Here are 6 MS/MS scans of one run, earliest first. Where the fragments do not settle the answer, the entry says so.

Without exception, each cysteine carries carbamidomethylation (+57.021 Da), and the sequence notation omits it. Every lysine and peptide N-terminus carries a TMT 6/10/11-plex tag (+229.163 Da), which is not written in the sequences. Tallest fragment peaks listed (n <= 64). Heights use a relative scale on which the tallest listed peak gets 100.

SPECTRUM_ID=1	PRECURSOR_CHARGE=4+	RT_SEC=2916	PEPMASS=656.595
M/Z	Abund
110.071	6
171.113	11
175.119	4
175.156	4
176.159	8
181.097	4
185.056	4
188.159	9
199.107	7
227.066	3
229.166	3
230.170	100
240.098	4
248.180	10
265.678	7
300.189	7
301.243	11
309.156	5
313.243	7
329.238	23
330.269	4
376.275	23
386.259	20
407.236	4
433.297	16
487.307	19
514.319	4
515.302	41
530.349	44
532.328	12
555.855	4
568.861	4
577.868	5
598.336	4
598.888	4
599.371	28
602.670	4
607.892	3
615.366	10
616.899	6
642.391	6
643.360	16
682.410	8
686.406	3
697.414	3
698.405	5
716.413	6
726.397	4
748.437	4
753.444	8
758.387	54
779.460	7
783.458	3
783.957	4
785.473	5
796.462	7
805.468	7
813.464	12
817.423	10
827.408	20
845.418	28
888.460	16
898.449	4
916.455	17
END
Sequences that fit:
#1 VGEQDSAPTQEKPTS[Phospho]PGK, secure, 98%
Chemical formula: C101[13C]12H187N25[15N]3O40P
Share of listed intensity explained: 76%
Bond coverage: 10 of 17
What each peak is:
171.113	int. PT-CO
181.097	int. PT-H2O
199.107	int. PT
230.170	intact tag
265.678	y3²⁺
300.189	y4-H3PO4²⁺
301.243	a1
329.238	b1
376.275	y1
386.259	b2
433.297	y2
487.307	a3
515.302	b3
530.349	y3
577.868	y7-H3PO4²⁺
599.371	y4-H3PO4
615.366	a4
642.391	y8-H3PO4²⁺
643.360	b4
716.413	int. TQEK
758.387	b5
805.468	y11-H3PO4²⁺
813.464	int. PTQEK
817.423	a6
827.408	b6-H2O
845.418	b6
888.460	a7
898.449	b7-H2O
916.455	b7

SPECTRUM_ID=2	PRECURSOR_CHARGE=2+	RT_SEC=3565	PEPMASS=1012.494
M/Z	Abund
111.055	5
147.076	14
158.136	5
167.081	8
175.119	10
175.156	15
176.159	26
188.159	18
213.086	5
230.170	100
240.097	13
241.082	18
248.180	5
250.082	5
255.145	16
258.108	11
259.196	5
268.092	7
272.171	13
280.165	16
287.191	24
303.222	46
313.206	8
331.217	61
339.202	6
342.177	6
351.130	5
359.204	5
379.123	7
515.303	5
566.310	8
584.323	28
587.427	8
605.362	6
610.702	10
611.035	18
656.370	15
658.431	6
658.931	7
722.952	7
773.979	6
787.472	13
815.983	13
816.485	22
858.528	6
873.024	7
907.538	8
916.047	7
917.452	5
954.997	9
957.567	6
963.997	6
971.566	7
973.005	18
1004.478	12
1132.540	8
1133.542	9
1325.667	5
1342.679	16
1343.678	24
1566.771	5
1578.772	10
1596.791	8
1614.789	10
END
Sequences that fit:
#1 TPSS[Phospho]PLQSCTPSLSPR, secure, 99%
Chemical formula: C79[13C]4H140N22[15N]O31PS
Share of listed intensity explained: 46%
Bond coverage: 10 of 15
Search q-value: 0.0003
What each peak is:
175.119	y1
230.170	intact tag
255.145	y2-NH3
272.171	y2
303.222	a1
331.217	b1
339.202	int. PLQ
342.177	y3-NH3
359.204	y3
515.303	b3
584.323	b4-H3PO4
656.370	y6
917.452	y8
1004.478	y9
1132.540	y10
1133.542	y10+i
1325.667	y12-NH3
1342.679	y12
1343.678	y12+i

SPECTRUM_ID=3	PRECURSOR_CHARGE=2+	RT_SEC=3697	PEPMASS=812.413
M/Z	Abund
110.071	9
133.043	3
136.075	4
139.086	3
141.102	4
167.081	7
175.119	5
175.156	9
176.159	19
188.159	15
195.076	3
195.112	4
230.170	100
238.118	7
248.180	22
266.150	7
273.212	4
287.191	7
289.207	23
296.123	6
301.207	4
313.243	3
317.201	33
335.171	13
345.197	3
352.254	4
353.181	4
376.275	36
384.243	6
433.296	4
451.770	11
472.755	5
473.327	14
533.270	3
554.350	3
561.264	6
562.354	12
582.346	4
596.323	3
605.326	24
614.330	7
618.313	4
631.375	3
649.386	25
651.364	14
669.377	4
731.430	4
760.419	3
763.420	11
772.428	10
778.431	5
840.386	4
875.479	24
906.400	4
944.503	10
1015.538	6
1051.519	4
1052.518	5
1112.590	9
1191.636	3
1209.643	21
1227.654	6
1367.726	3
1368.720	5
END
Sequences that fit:
#1 SPPAS[Phospho]PESWK, secure, 99%
Chemical formula: C65[13C]8H113N14[15N]2O23P
Share of listed intensity explained: 59%
Bond coverage: 7 of 9
What each peak is:
195.112	int. PP
230.170	intact tag
266.150	int. PPA
289.207	a1
317.201	b1
376.275	y1
472.755	y6-H3PO4²⁺
554.350	a4
562.354	y2
582.346	b4
605.326	y9-H3PO4²⁺
631.375	y3-H2O
649.386	y3
651.364	b5-H3PO4
760.419	y4-H2O
763.420	p-H3PO4²⁺
778.431	y4
875.479	y5
944.503	y6-H3PO4
1015.538	y7-H3PO4
1112.590	y8-H3PO4
1209.643	y9-H3PO4

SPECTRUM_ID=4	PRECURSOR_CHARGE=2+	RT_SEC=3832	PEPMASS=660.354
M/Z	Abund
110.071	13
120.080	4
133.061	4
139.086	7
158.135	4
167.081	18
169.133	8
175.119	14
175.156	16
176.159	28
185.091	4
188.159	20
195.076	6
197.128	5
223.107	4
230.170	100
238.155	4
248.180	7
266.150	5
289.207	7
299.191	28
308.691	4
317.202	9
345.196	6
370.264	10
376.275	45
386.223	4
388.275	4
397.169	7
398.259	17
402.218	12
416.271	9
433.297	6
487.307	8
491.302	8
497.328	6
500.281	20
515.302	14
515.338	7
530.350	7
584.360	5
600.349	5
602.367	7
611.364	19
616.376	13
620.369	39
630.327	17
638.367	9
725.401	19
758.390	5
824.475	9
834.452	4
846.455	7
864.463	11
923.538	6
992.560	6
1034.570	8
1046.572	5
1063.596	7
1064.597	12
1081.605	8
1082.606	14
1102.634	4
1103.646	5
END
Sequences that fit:
#1 S[Phospho]VVSFDK, secure, 99%
Chemical formula: C51[13C]8H97N10[15N]2O19P
Share of listed intensity explained: 35%
Bond coverage: 6 of 6
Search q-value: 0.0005
What each peak is:
120.080	immonium F
230.170	intact tag
376.275	y1
397.169	b1
398.259	b2-H3PO4
491.302	y2
497.328	b3-H3PO4
584.360	b4-H3PO4
611.364	p-H3PO4²⁺
638.367	y3
725.401	y4
824.475	y5
846.455	b6-H3PO4
923.538	y6

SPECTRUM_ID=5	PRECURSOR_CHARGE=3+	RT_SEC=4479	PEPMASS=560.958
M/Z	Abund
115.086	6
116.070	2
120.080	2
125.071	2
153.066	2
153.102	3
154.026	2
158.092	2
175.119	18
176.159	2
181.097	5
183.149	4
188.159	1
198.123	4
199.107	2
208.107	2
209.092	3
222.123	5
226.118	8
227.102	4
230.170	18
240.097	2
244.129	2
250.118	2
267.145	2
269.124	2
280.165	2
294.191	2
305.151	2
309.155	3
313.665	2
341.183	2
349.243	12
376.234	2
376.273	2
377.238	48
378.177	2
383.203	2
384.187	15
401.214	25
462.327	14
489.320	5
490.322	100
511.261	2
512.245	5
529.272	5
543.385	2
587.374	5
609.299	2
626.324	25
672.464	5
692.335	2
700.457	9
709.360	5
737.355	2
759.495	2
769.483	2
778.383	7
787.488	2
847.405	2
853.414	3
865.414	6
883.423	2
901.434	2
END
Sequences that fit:
#1 FLPISST[Phospho]PQPER, probable, 85%
#2 FLPISS[Phospho]TPQPER, outside chance, 10%
Chemical formula: C70[13C]4H119N17[15N]O24P
Share of listed intensity explained: 79%
Bond coverage: 9 of 11
What each peak is under the best match:
120.080	immonium F
158.092	y1-NH3
175.119	y1
198.123	int. PQ-CO
199.107	int. PE-CO
209.092	int. PE-H2O
226.118	int. PQ
227.102	int. PE
230.170	intact tag
305.151	y5-NH3²⁺
313.665	y5²⁺
349.243	a1
377.238	b1
383.203	y3-H2O
384.187	y3-NH3
401.214	y3
462.327	a2
490.322	b2
511.261	y4-H2O
512.245	y4-NH3
529.272	y4
587.374	b3
609.299	y5-NH3
626.324	y5
672.464	a4
700.457	b4
709.360	y6-H3PO4
759.495	a5
769.483	b5-H2O
787.488	b5
883.423	y8-H3PO4

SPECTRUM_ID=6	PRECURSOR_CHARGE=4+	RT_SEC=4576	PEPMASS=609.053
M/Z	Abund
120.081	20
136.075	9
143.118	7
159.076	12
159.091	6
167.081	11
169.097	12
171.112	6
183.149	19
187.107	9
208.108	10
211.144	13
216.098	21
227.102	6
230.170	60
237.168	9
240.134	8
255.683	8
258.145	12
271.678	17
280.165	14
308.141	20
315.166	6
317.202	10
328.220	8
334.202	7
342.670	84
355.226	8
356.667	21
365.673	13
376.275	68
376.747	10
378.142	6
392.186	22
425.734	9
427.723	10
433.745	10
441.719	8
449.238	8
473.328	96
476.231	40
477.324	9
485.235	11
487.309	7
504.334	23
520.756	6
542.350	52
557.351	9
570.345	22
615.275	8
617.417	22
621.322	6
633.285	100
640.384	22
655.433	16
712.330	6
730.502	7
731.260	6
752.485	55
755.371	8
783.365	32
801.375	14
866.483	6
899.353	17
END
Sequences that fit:
#1 SCSS[Phospho]PAVSAVSQLPLS[Phospho]PK, uncertain, 60%
#2 SCS[Phospho]SPAVSAVSQLPLS[Phospho]PK, outside chance, 30%
What each peak is under the best match:
143.118	int. AV-CO
159.076	int. SA
169.097	int. PA
171.112	int. AV
183.149	int. LP-CO
187.107	int. VS
211.144	int. LP
216.098	int. SQ
230.170	intact tag
237.168	y2²⁺
240.134	int. AVS-H2O
258.145	int. AVS
271.678	y3-H3PO4²⁺
315.166	int. VSQ
317.202	b1
328.220	y4-H3PO4²⁺
376.275	y1
376.747	y5-H3PO4²⁺
378.142	int. PLS[Phospho]
425.734	y5²⁺
449.238	a2
473.328	y2
542.350	y3-H3PO4
633.285	b4-H3PO4
655.433	y4-H3PO4
731.260	b4
752.485	y5-H3PO4
801.375	b6-H3PO4
899.353	b6

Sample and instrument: The sample was prepared from Homo sapiens. The sample: material: biliary tract cancer cells; strain: KKU-213; time: 30 min; extract: Fe(III)-IMAC phosphopeptide enrichment. Cleaved with trypsin. Mass spectrometer used: Q Exactive.